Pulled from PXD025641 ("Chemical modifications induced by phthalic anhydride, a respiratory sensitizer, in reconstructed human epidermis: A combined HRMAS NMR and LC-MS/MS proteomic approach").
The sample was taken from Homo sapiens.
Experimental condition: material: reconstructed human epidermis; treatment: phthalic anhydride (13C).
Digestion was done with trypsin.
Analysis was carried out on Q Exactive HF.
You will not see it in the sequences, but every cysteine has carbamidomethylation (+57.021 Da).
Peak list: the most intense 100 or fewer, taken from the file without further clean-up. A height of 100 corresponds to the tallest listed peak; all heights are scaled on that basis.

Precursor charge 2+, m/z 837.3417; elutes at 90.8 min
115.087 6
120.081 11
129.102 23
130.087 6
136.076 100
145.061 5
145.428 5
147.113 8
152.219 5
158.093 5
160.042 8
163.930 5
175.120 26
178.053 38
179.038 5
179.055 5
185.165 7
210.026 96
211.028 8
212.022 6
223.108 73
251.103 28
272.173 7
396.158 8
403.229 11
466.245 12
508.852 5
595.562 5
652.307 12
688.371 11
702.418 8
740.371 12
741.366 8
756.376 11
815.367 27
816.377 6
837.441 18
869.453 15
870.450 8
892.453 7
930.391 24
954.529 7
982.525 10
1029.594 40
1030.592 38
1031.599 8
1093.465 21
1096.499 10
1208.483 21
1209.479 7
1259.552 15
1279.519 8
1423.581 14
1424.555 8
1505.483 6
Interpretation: SYGSADYDYGESGFR - 99%
PTMs: none
Elemental formula: C73H96N18O28
Mass error: +2.8 ppm
Matched intensity: 44%
Cleavages seen: 9 of 14
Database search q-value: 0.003
Protein match: Filaggrin (FLG, P20930)
Protein's organism: Homo sapiens
Assignments:
- y1, 175.120
- y4, 466.245
- y6, 652.307
- y7, 815.367
- y8, 930.391
- y9, 1093.465
- y10, 1208.483
- y11, 1279.519
- y13, 1423.581
- b2, 251.103
- y1-NH3, 158.093
- a2, 223.108
- int(GS), 145.061
- imm F, 120.081
- imm Y, 136.076
- y7 isotope, 816.377
- y10 isotope, 1209.479